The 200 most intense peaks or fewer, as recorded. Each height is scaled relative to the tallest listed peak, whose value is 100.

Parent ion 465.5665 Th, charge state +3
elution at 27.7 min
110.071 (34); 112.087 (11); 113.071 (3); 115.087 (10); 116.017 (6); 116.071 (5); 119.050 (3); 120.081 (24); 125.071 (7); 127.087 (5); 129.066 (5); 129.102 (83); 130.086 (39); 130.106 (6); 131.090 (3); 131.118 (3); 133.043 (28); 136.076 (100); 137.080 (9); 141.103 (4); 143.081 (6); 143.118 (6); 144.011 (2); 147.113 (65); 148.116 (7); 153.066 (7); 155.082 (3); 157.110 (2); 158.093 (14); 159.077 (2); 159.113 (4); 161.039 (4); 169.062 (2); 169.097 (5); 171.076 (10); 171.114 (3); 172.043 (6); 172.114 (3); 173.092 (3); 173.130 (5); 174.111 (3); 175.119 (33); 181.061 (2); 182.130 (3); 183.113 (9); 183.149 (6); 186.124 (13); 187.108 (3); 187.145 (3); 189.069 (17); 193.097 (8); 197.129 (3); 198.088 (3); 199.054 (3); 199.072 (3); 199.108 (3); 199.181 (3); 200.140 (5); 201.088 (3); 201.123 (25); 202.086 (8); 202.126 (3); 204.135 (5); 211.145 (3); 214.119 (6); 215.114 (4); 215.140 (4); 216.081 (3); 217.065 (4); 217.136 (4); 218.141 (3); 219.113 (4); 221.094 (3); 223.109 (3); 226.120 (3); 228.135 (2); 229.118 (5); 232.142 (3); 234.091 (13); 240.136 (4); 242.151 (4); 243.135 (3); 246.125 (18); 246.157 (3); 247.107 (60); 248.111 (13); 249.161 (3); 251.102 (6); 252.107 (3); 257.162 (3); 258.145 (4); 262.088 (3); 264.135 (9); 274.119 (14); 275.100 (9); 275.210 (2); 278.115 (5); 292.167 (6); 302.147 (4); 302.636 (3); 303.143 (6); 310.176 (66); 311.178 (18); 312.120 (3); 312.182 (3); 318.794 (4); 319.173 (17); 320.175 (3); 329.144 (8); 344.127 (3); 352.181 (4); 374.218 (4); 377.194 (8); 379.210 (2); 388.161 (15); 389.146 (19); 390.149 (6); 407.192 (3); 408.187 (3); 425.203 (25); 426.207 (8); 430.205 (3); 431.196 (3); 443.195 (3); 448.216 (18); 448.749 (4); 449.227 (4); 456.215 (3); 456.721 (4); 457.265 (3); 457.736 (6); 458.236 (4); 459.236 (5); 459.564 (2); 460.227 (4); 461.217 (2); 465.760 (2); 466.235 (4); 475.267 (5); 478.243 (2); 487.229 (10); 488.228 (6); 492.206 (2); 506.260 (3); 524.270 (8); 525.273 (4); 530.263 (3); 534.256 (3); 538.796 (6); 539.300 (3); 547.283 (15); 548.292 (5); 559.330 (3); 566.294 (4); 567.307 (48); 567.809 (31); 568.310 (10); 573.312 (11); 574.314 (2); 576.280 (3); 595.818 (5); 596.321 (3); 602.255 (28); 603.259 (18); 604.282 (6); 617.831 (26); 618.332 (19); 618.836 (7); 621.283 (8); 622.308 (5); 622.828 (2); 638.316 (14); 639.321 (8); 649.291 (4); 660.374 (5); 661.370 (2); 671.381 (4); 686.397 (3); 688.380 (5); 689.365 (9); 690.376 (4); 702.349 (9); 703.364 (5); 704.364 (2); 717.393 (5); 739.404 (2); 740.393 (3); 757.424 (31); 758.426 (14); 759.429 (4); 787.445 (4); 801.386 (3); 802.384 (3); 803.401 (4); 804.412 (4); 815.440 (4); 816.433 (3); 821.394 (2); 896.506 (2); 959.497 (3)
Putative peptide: C(cam)TGYRPIVESGR, almost certain
PTMs: carbamidomethylation on C1; Mass error: +0.3 ppm; Share of listed intensity explained: 30%; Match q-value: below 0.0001; Order not shown by the fragments: none
Interpreted peaks: 112.09 -> R-NH3 immonium | 133.04 -> a1 | 136.08 -> Y immonium | 137.08 -> Y immonium iso1 | 157.11 -> y1-H2O | 158.09 -> y1-NH3 | 175.12 -> y1 | 215.11 -> y2-NH3 | 232.14 -> y2 | 234.09 -> a2 | 262.09 -> b2 | 302.15 -> y3-NH3 | 319.17 -> y3 | 320.18 -> y3 iso1 | 377.19 -> int(GYR) | 430.21 -> y4-H2O | 448.22 -> y4 | 448.75 -> y8-NH3^2 | 457.27 -> y8^2 | 459.56 -> precursor-H2O^3 | 478.24 -> int(TGYR) | 530.26 -> y5-NH3 | 538.80 -> y9^2 | 539.30 -> y9^2 iso1 | 547.28 -> y5 | 567.31 -> y10^2 | 567.81 -> y10^2 iso1 | 568.31 -> y10^2 iso2 | 617.83 -> y11^2 | 618.33 -> y11^2 iso1 | 618.84 -> y11^2 iso2 | 660.37 -> y6 | 739.40 -> y7-H2O | 740.39 -> y7-NH3 | 757.42 -> y7 | 758.43 -> y7 iso1 | 759.43 -> y7 iso2

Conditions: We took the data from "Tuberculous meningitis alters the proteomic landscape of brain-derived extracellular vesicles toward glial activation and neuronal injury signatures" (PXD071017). Sample species: Oryctolagus cuniculus. Conditions of this sample: material: brain-derived extracellular vesicles. Enzymatic digestion was performed using trypsin. Instrument | Orbitrap Exploris 240.